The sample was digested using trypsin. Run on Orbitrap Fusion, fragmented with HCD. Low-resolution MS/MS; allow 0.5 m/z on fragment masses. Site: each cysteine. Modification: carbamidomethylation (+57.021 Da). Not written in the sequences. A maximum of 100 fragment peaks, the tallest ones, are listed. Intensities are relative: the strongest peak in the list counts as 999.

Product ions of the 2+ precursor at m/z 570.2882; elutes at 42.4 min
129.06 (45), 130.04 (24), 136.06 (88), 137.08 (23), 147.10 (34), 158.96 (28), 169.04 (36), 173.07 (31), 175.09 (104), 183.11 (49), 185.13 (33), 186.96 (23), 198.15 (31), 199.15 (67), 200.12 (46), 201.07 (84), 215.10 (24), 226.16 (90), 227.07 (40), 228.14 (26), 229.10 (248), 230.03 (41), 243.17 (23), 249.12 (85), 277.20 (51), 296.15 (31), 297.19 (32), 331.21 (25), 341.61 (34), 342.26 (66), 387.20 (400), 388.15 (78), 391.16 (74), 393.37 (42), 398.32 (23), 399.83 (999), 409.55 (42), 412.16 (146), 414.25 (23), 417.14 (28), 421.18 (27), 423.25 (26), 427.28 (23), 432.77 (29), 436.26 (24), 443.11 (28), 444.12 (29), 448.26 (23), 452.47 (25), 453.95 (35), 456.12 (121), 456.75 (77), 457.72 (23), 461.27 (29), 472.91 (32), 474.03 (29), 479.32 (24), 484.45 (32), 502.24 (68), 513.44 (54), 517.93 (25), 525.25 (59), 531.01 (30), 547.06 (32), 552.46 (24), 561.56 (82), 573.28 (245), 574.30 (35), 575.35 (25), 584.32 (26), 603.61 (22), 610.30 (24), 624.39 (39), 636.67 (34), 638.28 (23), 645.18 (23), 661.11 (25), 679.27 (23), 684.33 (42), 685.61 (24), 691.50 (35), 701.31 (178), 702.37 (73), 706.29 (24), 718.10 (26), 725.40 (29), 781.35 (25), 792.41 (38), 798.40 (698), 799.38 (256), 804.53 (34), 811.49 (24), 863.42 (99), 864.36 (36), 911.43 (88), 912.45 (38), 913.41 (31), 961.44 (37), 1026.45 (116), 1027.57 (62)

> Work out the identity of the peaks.
175.09 y1; 201.07 a2; 229.10 b2; 387.20 y3; 388.15 y3 13C; 399.83 y7²⁺; 421.18 b4-H2O; 456.12 y8²⁺; 502.24 y4; 561.56 p-H2O²⁺; 573.28 y5; 574.30 y5 13C; 638.28 b6; 684.33 y6-NH3; 701.31 y6; 702.37 y6 13C; 781.35 y7-NH3; 798.40 y7; 799.38 y7 13C; 911.43 y8; 912.45 y8 13C; 1026.45 y9; 1027.57 y9 13C

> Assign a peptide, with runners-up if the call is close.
{"IDLPQADPDR": "secure, 99%"}

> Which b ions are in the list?
b2 and b6.

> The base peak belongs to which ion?
At m/z 399.83 the ion is y7²⁺, which denotes the last 7 residues (PQADPDR), charge 2+.

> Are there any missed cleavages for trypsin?
No.